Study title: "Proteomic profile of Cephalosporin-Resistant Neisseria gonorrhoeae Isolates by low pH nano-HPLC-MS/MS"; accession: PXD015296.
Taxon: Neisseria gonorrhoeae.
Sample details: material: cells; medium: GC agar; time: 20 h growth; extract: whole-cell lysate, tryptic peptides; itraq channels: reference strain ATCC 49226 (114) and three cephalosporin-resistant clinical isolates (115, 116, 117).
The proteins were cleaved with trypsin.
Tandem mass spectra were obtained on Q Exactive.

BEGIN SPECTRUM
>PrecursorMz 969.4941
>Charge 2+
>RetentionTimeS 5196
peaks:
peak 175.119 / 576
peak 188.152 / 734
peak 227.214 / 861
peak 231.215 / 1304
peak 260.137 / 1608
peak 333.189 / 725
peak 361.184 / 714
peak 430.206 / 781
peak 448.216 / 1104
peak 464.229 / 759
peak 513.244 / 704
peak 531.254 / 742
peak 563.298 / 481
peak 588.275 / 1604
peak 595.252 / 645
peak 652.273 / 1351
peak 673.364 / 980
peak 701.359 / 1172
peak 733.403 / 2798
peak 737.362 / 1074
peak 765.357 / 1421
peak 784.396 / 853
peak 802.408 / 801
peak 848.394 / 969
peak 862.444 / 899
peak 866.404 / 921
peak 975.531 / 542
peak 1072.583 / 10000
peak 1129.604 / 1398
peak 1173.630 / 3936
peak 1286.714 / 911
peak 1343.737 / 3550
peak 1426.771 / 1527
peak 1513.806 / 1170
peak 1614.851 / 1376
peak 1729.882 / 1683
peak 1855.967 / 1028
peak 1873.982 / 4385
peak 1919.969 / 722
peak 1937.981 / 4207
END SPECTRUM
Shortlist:
1. [iTRAQ4plex]-DTSM[Oxidation]GLTPLEGLVMGTR (0.99)
Molecular formula: C78[13C]3H140N21[15N]O28S2; Monoisotopic mass: 1936.9720 Da; Precursor mass error: +0.9 ppm; Bond coverage: 14 of 16; Measured neutral mass: 1936.974 Da; Residues whose order the peaks leave open: G11-L12, G15-T16
Assigned peaks: 175.119 is y1, 260.137 is b1, 333.189 is y3, 361.184 is b2, 430.206 is b3-H2O, 448.216 is b3, 464.229 is y4, 531.254 is b4-CH4SO, 563.298 is y5, 588.275 is b5-CH4SO, 595.252 is b4, 652.273 is b5, 701.359 is b6-CH4SO, 733.403 is y7, 737.362 is a6, 765.357 is b6, 802.408 is b7-CH4SO, 848.394 is b7-H2O, 862.444 is y8, 866.404 is b7, 975.531 is y9, 1072.583 is y10, 1173.630 is y11, 1286.714 is y12, 1343.737 is y13, 1426.771 is y14-CH4SO, 1513.806 is y15-CH4SO, 1614.851 is y16-CH4SO, 1937.981 is p